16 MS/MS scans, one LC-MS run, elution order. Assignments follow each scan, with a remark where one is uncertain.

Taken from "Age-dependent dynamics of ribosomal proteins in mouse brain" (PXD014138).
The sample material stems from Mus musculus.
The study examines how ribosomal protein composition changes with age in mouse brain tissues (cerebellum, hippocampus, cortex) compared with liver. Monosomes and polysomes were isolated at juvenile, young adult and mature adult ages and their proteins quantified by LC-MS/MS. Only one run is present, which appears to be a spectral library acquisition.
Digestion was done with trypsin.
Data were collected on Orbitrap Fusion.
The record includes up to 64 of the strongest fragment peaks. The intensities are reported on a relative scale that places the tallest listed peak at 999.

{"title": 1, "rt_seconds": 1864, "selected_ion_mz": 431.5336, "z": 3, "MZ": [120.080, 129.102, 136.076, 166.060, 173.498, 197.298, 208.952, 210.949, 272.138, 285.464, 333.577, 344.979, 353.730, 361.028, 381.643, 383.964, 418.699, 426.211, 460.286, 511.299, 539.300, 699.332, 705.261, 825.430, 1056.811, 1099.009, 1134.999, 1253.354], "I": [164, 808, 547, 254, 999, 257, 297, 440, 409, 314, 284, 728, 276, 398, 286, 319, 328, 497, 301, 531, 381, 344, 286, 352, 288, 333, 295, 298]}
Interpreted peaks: b(2) (272.14), b(4) (426.21), b(5) (539.30), b(6) (699.33), b(7)²⁺ (418.70), y(1)-H2O (129.10), imm. Y (136.08)
Peptide call: (fo)-SRPGLC(cam)HM(ox)YK, probability 0.75; else S(fo)RPGLC(cam)HM(ox)YK, probability 0.10; else something else, probability 0.15

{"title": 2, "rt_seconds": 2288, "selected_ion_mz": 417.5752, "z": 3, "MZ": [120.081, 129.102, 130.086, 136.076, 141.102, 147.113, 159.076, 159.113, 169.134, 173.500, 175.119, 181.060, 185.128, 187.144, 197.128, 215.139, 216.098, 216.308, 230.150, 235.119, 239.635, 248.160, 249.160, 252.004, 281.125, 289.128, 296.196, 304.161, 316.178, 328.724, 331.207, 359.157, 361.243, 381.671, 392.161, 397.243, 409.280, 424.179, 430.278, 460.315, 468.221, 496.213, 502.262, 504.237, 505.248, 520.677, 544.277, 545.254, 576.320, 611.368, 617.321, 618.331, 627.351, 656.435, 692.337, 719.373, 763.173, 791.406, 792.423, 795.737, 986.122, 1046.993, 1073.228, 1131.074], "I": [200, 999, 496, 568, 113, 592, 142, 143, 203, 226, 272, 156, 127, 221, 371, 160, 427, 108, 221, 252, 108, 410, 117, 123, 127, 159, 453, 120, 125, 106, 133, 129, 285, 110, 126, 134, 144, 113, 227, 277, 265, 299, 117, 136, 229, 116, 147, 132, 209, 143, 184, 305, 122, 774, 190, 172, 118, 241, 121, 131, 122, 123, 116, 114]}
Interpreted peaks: y(1) (147.11), y(2) (248.16), y(3) (361.24), y(4) (460.32), y(6) (656.44), y(6)²⁺ (328.72), y(7)²⁺ (397.24), y(10)²⁺ (576.32), b(6) (692.34), b(7) (791.41), y(1)-H2O (129.10), y(1)-NH3 (130.09), y(2)-H2O (230.15), a(2) (159.11), internal PVV (296.20), internal SQE(me) (359.16), internal PVVL (409.28), internal SQE(me)H (496.21)
Peptide call: VSQE(me)HPVVLTK, probability 0.85; else something else, probability 0.15

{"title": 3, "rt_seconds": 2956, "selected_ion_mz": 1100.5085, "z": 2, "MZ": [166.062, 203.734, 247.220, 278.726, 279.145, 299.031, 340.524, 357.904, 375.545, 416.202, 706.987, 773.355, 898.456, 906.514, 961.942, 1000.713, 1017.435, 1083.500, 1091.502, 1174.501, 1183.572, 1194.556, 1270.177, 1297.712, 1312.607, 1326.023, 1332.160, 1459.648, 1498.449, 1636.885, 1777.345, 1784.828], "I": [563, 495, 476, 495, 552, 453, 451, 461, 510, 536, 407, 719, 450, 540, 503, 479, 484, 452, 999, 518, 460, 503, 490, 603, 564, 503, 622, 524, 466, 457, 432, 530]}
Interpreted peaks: y(6) (773.36), y(8) (1017.44), y(12) (1459.65), y(15) (1784.83), b(1) (166.06), b(2) (279.15), b(3) (416.20), b(10) (1183.57), b(11) (1312.61), p-H2O²⁺ (1091.50)
Peptide call: (fo)-HLHSTHSELLEDYYQSGR, probability 0.40; else something else, probability 0.60

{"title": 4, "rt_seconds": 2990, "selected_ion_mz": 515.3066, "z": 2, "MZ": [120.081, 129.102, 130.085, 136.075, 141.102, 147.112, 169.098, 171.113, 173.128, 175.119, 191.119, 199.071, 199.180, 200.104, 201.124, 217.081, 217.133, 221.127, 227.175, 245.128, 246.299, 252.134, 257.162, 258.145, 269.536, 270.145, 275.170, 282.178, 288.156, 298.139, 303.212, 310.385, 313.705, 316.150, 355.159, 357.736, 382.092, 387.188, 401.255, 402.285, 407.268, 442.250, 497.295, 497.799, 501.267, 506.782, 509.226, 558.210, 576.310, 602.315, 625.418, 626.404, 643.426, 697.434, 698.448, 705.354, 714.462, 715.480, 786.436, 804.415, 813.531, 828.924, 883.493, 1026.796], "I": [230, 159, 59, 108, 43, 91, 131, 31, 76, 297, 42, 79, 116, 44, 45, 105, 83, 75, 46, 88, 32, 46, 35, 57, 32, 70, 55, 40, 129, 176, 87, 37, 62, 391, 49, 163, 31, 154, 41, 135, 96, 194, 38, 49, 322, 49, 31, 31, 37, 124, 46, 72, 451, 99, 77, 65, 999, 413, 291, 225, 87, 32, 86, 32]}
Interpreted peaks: y(1) (175.12), y(2) (303.21), y(3) (402.29), y(5) (643.43), y(6) (714.46), y(6)²⁺ (357.74), y(7) (813.53), y(7)²⁺ (407.27), b(2) (217.08), b(3) (316.15), b(4) (387.19), y(5)-NH3 (626.40), y(5)-NH3²⁺ (313.71), y(6)-NH3 (697.43), b(2)-H2O (199.07), b(3)-H2O (298.14), a(3) (288.16), internal VA (171.11), internal TV-CO (173.13), internal AQ (200.10), internal TV (201.12)
Peptide call: (fo)-STVAQLVKR, probability 0.85; else something else, probability 0.15

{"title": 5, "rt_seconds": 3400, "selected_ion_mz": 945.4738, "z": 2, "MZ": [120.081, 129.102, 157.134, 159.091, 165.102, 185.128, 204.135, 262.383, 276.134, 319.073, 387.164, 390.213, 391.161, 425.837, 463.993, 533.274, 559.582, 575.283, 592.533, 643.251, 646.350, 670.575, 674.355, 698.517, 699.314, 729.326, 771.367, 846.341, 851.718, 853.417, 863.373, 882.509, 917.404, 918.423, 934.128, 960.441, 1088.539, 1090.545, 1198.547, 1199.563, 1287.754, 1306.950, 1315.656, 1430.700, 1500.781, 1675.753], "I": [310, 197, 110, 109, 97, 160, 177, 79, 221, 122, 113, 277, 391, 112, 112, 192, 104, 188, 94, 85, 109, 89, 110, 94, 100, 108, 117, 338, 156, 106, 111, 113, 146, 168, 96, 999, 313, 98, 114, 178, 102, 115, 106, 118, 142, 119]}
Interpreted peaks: y(2) (204.14), y(3) (390.21), y(4) (533.27), y(8) (960.44), y(9) (1088.54), y(11) (1315.66), y(12) (1430.70), y(14)²⁺ (853.42), b(2) (185.13), b(5) (575.28), b(6) (674.36), y(1)-H2O (129.10), y(10)-NH3 (1199.56), y(13)-NH3²⁺ (771.37), a(2) (157.13), internal FQ (276.13), internal E(me)WG (387.16), internal FQD (391.16), imm. F (120.08), imm. W (159.09)
Peptide call: ALFQDVQKPSQDE(me)WGK, probability 0.90

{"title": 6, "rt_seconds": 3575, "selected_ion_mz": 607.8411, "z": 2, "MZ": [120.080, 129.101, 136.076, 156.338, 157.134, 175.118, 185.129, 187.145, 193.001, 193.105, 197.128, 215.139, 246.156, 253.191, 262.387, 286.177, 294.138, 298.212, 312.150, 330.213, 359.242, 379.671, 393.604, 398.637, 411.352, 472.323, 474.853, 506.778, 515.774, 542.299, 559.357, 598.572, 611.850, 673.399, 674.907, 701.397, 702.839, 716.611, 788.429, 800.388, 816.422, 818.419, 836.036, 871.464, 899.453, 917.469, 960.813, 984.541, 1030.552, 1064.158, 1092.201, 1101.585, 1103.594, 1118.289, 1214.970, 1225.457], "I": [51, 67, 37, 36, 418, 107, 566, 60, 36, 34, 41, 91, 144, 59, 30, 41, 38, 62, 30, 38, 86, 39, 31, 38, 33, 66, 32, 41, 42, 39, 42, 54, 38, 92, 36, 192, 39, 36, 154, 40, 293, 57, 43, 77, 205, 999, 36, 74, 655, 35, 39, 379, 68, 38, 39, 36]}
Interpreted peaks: y(1) (175.12), y(2) (246.16), y(3) (359.24), y(4) (472.32), y(5) (559.36), y(6) (673.40), y(7) (788.43), y(8) (917.47), y(9) (1030.55), y(9)²⁺ (515.77), y(10) (1101.59), b(2) (185.13), b(3) (298.21), y(8)-H2O (899.45), y(9)-H2O²⁺ (506.78), y(10)-H2O²⁺ (542.30), a(2) (157.13)
Peptide call: IALT(fo)DNSLIAR, probability 0.75; else IALTDNS(fo)LIAR, probability 0.05; else something else, probability 0.20

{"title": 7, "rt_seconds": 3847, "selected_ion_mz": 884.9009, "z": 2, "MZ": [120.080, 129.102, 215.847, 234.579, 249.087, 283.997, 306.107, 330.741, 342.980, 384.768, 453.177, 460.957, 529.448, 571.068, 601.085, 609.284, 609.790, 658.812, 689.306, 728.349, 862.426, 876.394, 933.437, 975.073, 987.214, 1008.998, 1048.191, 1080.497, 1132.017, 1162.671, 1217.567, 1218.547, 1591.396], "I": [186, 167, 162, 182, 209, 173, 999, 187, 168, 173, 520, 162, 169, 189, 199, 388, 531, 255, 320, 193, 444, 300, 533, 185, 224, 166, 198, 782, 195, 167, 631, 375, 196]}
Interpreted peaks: y(8) (933.44), y(9) (1080.50), y(10) (1217.57), y(10)²⁺ (609.28), y(11)²⁺ (658.81), b(2) (249.09), b(3) (306.11), b(4) (453.18), b(6) (689.31), p-NH3²⁺ (876.39), imm. F (120.08), y(10)²⁺ M+1 (609.79)
Peptide call: (fo)-GYGFVHFETQEAAER, probability 0.40; else something else, probability 0.60

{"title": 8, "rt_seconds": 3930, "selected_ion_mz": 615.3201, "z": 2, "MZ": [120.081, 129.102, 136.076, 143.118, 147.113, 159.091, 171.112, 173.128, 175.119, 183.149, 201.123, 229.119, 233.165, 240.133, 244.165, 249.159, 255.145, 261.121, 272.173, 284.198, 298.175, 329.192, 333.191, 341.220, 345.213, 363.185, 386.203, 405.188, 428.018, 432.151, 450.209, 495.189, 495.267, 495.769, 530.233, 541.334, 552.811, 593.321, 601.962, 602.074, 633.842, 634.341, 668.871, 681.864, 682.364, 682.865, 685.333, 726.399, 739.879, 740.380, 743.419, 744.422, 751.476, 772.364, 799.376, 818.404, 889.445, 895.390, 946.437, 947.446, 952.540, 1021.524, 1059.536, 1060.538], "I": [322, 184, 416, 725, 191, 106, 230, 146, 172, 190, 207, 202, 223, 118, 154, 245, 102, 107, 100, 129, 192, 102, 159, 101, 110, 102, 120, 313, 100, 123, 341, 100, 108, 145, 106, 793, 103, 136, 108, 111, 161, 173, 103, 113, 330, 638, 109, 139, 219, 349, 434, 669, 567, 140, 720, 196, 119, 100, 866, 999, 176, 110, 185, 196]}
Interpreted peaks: y(1) (147.11), y(2) (333.19), y(6) (685.33), y(7) (799.38), y(8) (946.44), y(9) (1059.54), b(2) (171.11), b(3) (284.20), y(1)-H2O (129.10), a(2) (143.12), imm. F (120.08), imm. W (159.09), y(8) M+1 (947.45), y(9) M+1 (1060.54)
Peptide call: GIIFNN(-nh3)GPTWK, probability 0.55; else GIIFN(-nh3)NGPTWK, probability 0.15; else something else, probability 0.30

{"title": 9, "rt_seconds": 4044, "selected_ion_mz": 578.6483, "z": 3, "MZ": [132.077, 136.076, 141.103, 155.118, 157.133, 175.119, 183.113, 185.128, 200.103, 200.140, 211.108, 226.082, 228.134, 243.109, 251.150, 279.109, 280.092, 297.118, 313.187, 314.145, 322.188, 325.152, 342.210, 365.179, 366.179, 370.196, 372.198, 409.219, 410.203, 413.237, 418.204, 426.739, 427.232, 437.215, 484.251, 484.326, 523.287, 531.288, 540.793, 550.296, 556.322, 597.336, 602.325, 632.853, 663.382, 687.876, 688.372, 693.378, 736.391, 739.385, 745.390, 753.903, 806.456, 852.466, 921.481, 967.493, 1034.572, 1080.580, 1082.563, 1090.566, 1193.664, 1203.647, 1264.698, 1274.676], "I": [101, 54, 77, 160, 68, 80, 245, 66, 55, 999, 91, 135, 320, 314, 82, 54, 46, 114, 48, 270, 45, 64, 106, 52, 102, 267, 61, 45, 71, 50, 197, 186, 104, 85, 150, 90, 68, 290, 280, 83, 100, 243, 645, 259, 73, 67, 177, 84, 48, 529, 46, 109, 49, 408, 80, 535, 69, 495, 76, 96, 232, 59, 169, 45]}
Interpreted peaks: y(1) (175.12), y(4) (418.20), y(5) (531.29), y(6) (602.33), y(7) (739.39), y(7)²⁺ (370.20), y(8) (852.47), y(8)²⁺ (426.74), y(9) (967.49), y(9)²⁺ (484.25), y(10) (1080.58), y(10)²⁺ (540.79), y(11) (1193.66), y(11)²⁺ (597.34), y(12) (1264.70), y(12)²⁺ (632.85), y(14)²⁺ (753.90), b(2) (228.13), b(11) (1203.65), y(13)-H2O²⁺ (687.88), y(13)-NH3²⁺ (688.37), y(14)-NH3²⁺ (745.39), b(2)-NH3 (211.11), b(3)-NH3 (325.15), a(2) (200.14), internal AL-CO (157.13), internal AL (185.13), internal QA (200.10), internal NQ (243.11), internal LH (251.15), internal QAL (313.19), internal NQA (314.15), internal LHA (322.19), internal DLH (366.18), internal ALLD (413.24), internal LNQA (427.23), internal DLHA (437.22)
Peptide call: NLNQALLDLHALGS(fo)AR, probability 0.85; else something else, probability 0.15

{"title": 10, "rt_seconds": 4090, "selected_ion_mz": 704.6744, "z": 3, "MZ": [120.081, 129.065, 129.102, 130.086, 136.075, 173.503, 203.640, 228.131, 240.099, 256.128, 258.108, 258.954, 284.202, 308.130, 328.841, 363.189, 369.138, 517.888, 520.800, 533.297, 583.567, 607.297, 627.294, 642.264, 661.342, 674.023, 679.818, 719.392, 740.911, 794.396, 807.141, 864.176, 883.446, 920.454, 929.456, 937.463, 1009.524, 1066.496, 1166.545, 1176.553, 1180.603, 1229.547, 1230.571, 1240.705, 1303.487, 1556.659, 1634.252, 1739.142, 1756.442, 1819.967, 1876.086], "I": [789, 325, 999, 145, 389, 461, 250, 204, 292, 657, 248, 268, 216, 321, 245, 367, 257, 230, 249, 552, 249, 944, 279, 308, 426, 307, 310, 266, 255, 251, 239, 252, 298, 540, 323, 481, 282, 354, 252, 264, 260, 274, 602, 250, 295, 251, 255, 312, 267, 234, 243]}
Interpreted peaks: y(3) (363.19), y(5) (533.30), y(6) (661.34), y(8) (937.46), y(9) (1066.50), y(10) (1229.55), b(2) (256.13), b(5) (642.26), b(7) (883.45), y(1)-H2O (129.10), y(1)-NH3 (130.09), a(2) (228.13), imm. F (120.08), imm. Y (136.08)
Peptide call: (fo)-VQEQELKYEFEQGLSEK, probability 0.85; else something else, probability 0.15

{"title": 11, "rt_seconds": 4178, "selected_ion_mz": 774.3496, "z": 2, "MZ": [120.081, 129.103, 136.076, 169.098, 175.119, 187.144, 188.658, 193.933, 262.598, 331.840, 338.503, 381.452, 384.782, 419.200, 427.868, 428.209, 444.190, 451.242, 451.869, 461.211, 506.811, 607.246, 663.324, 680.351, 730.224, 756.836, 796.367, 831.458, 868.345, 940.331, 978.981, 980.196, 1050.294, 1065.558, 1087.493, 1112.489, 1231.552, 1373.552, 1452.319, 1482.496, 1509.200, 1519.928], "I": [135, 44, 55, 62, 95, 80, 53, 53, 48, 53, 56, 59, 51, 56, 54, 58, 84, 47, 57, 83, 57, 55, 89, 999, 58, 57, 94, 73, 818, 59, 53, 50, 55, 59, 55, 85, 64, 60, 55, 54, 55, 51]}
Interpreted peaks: y(1) (175.12), y(5) (680.35), y(8) (1087.49), b(3) (461.21), b(6) (868.35), b(8) (1112.49), b(10) (1373.55), y(3)-NH3 (419.20), y(5)-NH3 (663.32), b(3)-NH3 (444.19), b(4)-NH3 (607.25), imm. F (120.08), imm. Y (136.08)
Peptide call: (fo)-RFEYEDPFFNR, probability 0.35; else something else, probability 0.65

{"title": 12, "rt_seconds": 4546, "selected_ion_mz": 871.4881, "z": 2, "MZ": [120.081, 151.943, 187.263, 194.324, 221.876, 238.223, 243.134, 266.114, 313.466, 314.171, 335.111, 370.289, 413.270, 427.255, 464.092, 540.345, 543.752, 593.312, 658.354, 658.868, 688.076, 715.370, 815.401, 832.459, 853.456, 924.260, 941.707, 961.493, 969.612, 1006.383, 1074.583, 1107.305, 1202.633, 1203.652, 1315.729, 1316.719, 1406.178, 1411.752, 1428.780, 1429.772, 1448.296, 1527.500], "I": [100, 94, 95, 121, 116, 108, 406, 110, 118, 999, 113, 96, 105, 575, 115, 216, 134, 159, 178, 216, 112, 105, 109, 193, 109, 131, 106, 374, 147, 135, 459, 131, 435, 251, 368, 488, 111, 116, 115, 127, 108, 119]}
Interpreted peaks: y(7) (832.46), y(8) (961.49), y(9) (1074.58), y(10) (1202.63), y(11) (1315.73), y(11)²⁺ (658.35), y(12) (1428.78), b(2) (243.13), b(3) (314.17), b(4) (427.26), b(5) (540.35), y(10)-NH3²⁺ (593.31), y(12)-NH3 (1411.75), y(12) M+1 (1429.77)
Peptide call: (fo)-TLAILQIESEKAELR, probability 0.65; else T(fo)LAILQIESEKAELR, probability 0.20; else something else, probability 0.15

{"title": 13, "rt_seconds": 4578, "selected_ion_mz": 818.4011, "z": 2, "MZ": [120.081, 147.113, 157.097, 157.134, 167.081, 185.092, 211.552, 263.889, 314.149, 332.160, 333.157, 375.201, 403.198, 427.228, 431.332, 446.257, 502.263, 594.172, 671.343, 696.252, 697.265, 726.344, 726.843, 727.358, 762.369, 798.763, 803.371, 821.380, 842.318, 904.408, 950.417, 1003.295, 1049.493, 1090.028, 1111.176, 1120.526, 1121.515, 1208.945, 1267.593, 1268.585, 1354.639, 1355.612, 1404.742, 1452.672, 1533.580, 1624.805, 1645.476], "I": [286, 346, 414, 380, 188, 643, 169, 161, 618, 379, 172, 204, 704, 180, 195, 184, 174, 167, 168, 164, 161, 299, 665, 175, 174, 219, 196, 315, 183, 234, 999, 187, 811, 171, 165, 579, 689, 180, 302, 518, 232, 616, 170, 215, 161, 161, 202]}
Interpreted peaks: y(1) (147.11), y(4) (446.26), y(7) (821.38), y(8) (950.42), y(9) (1049.49), y(10) (1120.53), y(11) (1267.59), y(12) (1354.64), y(13)²⁺ (726.34), y(7)-H2O (803.37), a(2) (157.13), internal PSF-H2O (314.15), internal PSF (332.16), internal APSF (403.20), imm. F (120.08)
Peptide call: IAPSFAVES(fo)MEDALK, probability 0.85; else something else, probability 0.15

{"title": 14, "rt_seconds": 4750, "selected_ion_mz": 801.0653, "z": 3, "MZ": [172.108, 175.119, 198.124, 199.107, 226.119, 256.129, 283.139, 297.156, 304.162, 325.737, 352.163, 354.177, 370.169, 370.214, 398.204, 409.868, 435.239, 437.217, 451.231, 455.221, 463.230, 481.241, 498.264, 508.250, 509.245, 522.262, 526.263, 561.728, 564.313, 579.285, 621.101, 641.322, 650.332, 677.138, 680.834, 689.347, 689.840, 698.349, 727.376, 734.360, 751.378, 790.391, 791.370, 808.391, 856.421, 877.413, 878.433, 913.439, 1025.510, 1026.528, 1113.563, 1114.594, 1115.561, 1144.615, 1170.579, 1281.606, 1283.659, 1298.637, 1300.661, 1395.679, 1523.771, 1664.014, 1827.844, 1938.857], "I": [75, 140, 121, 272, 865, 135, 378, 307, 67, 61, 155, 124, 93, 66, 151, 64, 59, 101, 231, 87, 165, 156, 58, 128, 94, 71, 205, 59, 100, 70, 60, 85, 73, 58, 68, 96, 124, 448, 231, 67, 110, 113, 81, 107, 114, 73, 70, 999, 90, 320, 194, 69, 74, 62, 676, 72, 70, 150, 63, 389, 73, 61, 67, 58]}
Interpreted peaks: y(1) (175.12), y(2) (304.16), y(3) (451.23), y(3)²⁺ (226.12), y(4) (564.31), y(5) (727.38), y(6) (856.42), y(7) (913.44), y(8) (1026.53), y(9) (1113.56), y(10) (1170.58), y(11) (1298.64), y(12) (1395.68), y(12)²⁺ (698.35), b(2) (199.11), b(3) (256.13), b(5) (481.24), b(9) (878.43), y(11)-NH3 (1281.61), y(12)-H2O²⁺ (689.35), y(12)-NH3²⁺ (689.84), b(5)-H2O (463.23), internal GPQ (283.14), internal QPA (297.16), internal AGPQ (354.18), internal PAQT (398.20), internal PAQTG (455.22), internal PAQTGA (526.26)
Peptide call: (fo)-VAGPQPAQTGAPQGSLGEYLFER, probability 0.90

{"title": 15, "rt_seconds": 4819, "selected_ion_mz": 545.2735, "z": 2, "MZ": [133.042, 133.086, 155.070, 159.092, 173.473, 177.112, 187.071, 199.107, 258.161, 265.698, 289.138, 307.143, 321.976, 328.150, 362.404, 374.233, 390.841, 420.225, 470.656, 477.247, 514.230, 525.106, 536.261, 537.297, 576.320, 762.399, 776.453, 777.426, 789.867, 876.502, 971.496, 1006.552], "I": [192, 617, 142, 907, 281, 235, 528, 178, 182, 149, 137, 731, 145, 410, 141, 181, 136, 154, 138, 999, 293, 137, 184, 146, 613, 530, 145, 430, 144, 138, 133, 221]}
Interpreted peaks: y(2) (307.14), y(3) (420.23), y(4) (477.25), y(5) (576.32), y(6) (762.40), b(2) (199.11), b(3) (328.15), b(4) (514.23), p-H2O²⁺ (536.26), internal GE (187.07), imm. C(cam) (133.04), imm. W (159.09)
Peptide call: (fo)-LGEWVGLC(cam)K, probability 0.90

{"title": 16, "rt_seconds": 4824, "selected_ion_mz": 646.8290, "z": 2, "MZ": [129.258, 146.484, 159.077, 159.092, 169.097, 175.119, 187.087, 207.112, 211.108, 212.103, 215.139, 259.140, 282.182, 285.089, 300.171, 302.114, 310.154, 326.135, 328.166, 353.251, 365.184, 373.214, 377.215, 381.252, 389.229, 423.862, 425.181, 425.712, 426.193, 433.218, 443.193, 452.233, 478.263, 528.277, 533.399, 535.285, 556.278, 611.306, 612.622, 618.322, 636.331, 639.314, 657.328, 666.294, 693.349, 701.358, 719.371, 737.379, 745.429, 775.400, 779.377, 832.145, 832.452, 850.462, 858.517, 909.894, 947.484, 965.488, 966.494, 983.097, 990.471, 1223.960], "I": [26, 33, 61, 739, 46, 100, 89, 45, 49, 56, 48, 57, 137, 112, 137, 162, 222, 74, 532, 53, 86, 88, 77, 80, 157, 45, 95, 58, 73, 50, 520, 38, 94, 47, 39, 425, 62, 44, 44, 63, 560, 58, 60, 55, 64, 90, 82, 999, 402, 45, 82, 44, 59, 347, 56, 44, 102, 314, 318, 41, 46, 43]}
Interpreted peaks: y(1) (175.12), y(3) (377.22), y(4) (478.26), y(5) (535.29), y(6) (636.33), y(7) (737.38), y(8) (850.46), y(9) (965.49), b(2) (328.17), b(3) (443.19), b(4) (556.28), b(5) (657.33), y(2)-NH3 (259.14), y(6)-H2O (618.32), y(7)-H2O (719.37), y(8)-H2O (832.45), y(9)-H2O (947.48), b(2)-H2O (310.15), b(3)-H2O (425.18), b(5)-H2O (639.31), a(2) (300.17), internal TG (159.08), internal LT (215.14), internal WD (302.11), imm. W (159.09), y(9) M+1 (966.49)
Peptide call: (fo)-LWDLTTGTTTR, probability 0.85; else something else, probability 0.15